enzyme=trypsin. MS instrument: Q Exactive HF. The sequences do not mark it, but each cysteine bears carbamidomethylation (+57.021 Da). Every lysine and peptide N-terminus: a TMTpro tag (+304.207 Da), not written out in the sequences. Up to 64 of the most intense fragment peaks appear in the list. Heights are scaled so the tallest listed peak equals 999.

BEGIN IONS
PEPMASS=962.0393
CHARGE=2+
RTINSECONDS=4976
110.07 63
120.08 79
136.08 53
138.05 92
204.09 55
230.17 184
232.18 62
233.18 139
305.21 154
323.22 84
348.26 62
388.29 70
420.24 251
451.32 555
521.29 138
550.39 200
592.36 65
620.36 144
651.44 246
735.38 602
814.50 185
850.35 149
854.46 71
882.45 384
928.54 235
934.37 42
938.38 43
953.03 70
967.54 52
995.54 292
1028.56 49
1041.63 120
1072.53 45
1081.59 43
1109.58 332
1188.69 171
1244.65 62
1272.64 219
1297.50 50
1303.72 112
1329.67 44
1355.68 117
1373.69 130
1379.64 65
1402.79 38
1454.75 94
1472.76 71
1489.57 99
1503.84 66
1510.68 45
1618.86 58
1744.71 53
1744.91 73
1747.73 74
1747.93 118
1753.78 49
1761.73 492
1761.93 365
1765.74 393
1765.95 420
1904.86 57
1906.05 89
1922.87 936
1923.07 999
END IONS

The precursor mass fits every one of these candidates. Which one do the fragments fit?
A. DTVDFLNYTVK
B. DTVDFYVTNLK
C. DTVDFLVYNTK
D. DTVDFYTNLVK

A, peptide DTVDFLNYTVK. Ion types: b and y; matched: 20 for A, 12 for B, 14 for C and 14 for D.

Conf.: near certain
Peak identities: [(451.32, "y1"), (550.39, "y2"), (651.44, "y3"), (814.50, "y4"), (928.54, "y5"), (1041.63, "y6"), (1188.69, "y7"), (1303.72, "y8"), (1402.79, "y9"), (1503.84, "y10"), (420.24, "b1"), (521.29, "b2"), (620.36, "b3"), (735.38, "b4"), (882.45, "b5"), (995.54, "b6"), (1109.58, "b7"), (1272.64, "b8"), (1373.69, "b9"), (1472.76, "b10"), (1355.68, "b9-18"), (1454.75, "b10-18"), (592.36, "a3"), (854.46, "a5"), (967.54, "a6"), (1081.59, "a7"), (1244.65, "a8"), (953.03, "parent-18^2+"), (1923.07, "parent"), (120.08, "imm F"), (136.08, "imm Y"), (305.21, "cleaved tag")]